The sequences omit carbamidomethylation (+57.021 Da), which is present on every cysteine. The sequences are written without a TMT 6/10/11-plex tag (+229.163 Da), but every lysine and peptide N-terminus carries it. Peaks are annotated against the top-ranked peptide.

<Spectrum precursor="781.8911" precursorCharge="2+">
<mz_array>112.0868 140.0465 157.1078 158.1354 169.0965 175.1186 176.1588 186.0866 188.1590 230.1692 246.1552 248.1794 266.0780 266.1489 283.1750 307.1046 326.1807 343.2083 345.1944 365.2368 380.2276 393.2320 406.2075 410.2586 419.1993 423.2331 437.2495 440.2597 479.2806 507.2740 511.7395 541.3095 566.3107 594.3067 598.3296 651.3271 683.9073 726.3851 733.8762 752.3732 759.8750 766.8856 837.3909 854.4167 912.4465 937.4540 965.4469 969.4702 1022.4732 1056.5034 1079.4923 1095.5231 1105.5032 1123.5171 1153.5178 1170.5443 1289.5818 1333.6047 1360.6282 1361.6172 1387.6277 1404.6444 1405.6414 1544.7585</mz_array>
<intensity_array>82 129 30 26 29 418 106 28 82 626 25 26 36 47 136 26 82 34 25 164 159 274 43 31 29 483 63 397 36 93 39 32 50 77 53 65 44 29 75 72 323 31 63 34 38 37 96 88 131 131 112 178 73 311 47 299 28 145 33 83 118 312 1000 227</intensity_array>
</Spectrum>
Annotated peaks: 112.0868 [imm. R-NH3]; 157.1078 [y1-H2O]; 169.0965 [PA internal]; 175.1186 [y1]; 186.0866 [GQ internal]; 230.1692 [tag ion]; 246.1552 [y2]; 266.1489 [PPA internal]; 326.1807 [y3-NH3]; 343.2083 [y3]; 365.2368 [a1]; 393.2320 [b1]; 423.2331 [y4-NH3]; 440.2597 [y4]; 479.2806 [a2]; 507.2740 [b2]; 541.3095 [y5]; 566.3107 [a3]; 594.3067 [b3]; 598.3296 [y6]; 651.3271 [b4]; 726.3851 [y7]; 837.3909 [b6]; 912.4465 [y9]; 937.4540 [a7]; 965.4469 [b7]; 969.4702 [y10]; 1022.4732 [b8]; 1056.5034 [y11]; 1095.5231 [a9]; 1105.5032 [b9-H2O]; 1123.5171 [b9]; 1153.5178 [y12-NH3]; 1170.5443 [y12]
Leading candidate: YNSGEGQGTPPAR (almost certain)
Molecular formula: C63[13C]4H104N19[15N]O23 | Matched intensity: 56% | Bonds covered: 11 of 12 | Protein: C-Jun-amino-terminal kinase-interacting protein 4 (NEMVEDRAFT_v1g87399, A7RNC5) | Taxon: Nematostella vectensis | Order not fixed by the main ion series: E5-G6

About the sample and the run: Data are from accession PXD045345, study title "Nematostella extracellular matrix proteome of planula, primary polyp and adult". The biological source of the sample is Nematostella vectensis. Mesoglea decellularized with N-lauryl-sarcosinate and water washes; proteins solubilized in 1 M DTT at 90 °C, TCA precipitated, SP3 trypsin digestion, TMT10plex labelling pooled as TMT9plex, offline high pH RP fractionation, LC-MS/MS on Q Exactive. Sample conditions: material: decellularized mesoglea (extracellular matrix). Protein digestion was performed with trypsin. Acquired on Q Exactive.